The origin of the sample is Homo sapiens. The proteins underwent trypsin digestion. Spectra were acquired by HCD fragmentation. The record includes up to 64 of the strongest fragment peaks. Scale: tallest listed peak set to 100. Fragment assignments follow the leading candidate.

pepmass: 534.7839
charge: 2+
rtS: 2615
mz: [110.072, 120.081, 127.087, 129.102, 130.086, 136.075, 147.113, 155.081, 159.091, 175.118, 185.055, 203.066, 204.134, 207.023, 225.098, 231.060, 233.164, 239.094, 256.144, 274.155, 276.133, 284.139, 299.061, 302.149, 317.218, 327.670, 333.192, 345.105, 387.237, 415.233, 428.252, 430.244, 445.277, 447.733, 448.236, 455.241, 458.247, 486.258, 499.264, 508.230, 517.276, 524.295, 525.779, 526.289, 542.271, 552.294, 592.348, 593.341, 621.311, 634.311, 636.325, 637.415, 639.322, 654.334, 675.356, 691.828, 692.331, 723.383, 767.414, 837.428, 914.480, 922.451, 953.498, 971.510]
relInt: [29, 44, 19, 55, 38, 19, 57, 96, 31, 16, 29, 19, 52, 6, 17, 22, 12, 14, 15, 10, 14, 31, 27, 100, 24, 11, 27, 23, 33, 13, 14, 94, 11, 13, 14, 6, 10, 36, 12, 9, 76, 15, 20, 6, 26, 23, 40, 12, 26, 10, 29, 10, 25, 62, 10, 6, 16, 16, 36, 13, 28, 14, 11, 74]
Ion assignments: 110.072 is Imm-H, 120.081 is Imm-F, 127.087 is a2, 129.102 is y1-H2O, 130.086 is y1-NH3, 147.113 is y1, 155.081 is b2, 159.091 is Imm-W, 225.098 is internal-HS, 274.155 is a3, 284.139 is b3-H2O, 302.149 is b3, 327.670 is y5 2+, 333.192 is y2, 387.237 is a4, 415.233 is b4, 430.244 is y3, 455.241 is internal-GFIH, 486.258 is y8 2+, 499.264 is y4-H2O, 508.230 is internal-HSPW, 517.276 is y4, 524.295 is a5, 525.779 is parent-H2O 2+, 552.294 is b5, 621.311 is b6-H2O, 636.325 is y5-H2O, 639.322 is b6, 654.334 is y5, 767.414 is y6, 914.480 is y7, 922.451 is b8, 953.498 is y8-H2O, 971.510 is y8
Top candidate: PGFIHSPWK (confidence 99%)
Calculated mass: 1067.5553 Da; Mass error: -1.9 ppm; Explained intensity: 70%; Protein match: F-box/WD repeat-containing protein 7 (FBXW7, Q969H0); Species: Homo sapiens; Neutral mass: 1067.553 Da; Order not fixed by the main ion series: none